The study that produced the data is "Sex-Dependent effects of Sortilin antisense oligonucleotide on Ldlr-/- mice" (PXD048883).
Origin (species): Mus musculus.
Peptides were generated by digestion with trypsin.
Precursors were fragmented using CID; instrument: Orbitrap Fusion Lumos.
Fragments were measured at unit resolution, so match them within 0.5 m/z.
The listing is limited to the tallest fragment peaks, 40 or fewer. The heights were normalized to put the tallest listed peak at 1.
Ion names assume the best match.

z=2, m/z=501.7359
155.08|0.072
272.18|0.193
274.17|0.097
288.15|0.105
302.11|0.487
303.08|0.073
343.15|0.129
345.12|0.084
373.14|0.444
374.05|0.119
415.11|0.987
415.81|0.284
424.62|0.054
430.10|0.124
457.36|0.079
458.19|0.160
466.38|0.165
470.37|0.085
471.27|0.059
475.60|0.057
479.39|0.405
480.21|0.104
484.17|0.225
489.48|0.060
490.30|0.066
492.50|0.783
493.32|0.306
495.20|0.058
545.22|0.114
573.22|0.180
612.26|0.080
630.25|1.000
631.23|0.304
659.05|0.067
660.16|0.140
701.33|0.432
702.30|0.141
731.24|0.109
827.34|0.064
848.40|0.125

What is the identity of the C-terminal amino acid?
Arginine, i.e. R.

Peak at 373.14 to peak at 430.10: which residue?
The observed gap, 56.96, agrees with the residue mass of glycine (G), 57.02.

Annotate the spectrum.
272.18 [y(2)], 343.15 [y(3)], 458.19 [y(4)], 573.22 [y(5)], 630.25 [y(6)], 701.33 [y(7)], 848.40 [y(8)], 424.62 [y(8)++], 155.08 [b(2)], 302.11 [b(3)], 373.14 [b(4)], 430.10 [b(5)], 545.22 [b(6)], 660.16 [b(7)], 731.24 [b(8)], 612.26 [y(6)-H2O], 415.81 [y(8)-H2O++], 274.17 [a(3)], 345.12 [a(4)], 492.50 [precursor-H2O++], 374.05 [b(4) isotope], 631.23 [y(6) isotope], 702.30 [y(7) isotope]

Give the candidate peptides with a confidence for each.
PGFAGDDAPR
Estimated confidence: very likely
Alternative assignments: DWNESPVR, long shot
The fragments do not clearly separate these candidates.

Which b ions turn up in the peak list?
b2, b3, b4, b5, b6, b7 and b8.

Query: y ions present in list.
y2, y3, y4, y5, y6, y7 and y8.